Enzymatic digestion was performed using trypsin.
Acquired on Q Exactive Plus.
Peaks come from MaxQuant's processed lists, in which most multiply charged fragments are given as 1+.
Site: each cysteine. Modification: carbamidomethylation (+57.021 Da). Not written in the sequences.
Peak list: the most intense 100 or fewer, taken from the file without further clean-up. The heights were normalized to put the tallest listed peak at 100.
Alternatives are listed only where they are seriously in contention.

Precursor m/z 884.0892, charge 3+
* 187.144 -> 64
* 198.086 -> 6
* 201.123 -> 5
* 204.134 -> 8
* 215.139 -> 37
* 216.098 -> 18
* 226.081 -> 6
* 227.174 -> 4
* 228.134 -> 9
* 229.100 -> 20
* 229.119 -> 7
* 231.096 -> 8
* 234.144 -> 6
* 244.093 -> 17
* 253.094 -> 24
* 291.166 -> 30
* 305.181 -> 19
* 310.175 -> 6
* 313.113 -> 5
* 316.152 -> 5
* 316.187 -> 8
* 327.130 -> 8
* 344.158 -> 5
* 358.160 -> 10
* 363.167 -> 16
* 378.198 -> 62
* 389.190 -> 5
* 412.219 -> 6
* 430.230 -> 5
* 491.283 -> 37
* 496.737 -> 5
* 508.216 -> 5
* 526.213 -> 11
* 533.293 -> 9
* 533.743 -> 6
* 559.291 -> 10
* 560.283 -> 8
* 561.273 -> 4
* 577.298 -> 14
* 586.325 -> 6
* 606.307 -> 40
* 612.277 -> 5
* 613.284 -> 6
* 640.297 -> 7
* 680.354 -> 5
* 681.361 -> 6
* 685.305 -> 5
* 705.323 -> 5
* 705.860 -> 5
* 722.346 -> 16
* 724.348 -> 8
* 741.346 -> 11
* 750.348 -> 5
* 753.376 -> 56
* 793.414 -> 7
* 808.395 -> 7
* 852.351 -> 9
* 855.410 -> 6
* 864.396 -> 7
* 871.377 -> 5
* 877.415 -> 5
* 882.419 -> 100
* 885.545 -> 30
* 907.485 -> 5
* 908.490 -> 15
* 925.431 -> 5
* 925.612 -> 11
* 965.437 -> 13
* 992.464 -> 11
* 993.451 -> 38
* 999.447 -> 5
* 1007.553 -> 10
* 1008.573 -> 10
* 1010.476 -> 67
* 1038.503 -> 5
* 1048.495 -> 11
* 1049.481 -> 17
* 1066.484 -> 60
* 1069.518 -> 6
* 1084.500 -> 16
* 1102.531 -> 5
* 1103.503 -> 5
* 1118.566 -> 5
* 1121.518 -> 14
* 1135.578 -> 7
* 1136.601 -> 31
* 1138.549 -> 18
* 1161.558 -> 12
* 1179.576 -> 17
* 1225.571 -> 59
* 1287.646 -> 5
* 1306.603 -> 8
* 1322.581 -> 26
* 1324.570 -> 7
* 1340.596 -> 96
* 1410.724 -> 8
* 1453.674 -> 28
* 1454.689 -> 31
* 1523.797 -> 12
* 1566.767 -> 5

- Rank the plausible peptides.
  TITNFYADGTIIDSQQEFDLSGSK
Confidence: confident
Other possibilities: n/a

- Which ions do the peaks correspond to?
  882.419 (y8) | 1340.596 (y12) | 1010.476 (y9) | 187.144 (a2) | 378.198 (y4) | 1066.484 (b10-H2O) | 1225.571 (y11) | 753.376 (y7) | 606.307 (y6) | 993.451 (y9-NH3) | 491.283 (y5) | 215.139 (b2) | 1454.689 (y13 iso1) | 291.166 (y3) | 1453.674 (y13) | 1322.581 (y12-H2O) | 1138.549 (y10) | 216.098 (internal TN) | 1179.576 (b11-H2O) | 244.093 (internal ADG) | 363.167 (internal TNF) | 1084.500 (b10) | 722.346 (b6-H2O) | 1121.518 (y10-NH3) | 577.298 (b5) | 965.437 (b9-H2O) | 992.464 (y9-H2O) | 559.291 (b5-H2O) | 316.187 (b3) | 229.119 (internal ID) | 613.284 (y11 2+) | 412.219 (b4-H2O) | 234.144 (y2) | 198.086 (internal TN-H2O) | 201.123 (internal LS) | 1566.767 (y14) | 344.158 (internal SQQ) | 496.737 (y9-H2O 2+) | 430.230 (b4) | 316.152 (internal IDS) | 227.174 (internal II)

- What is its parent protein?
  Uncharacterized protein (SAMN05444388_110132, A0A1M5STU7), residues 51 to 74.

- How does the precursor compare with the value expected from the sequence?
  The error is +0.4 ppm, given a calculated m/z of 884.0888.

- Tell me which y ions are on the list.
  y2, y3, y4, y5, y6, y7, y8, y9, y10, y11, y12, y13 and y14.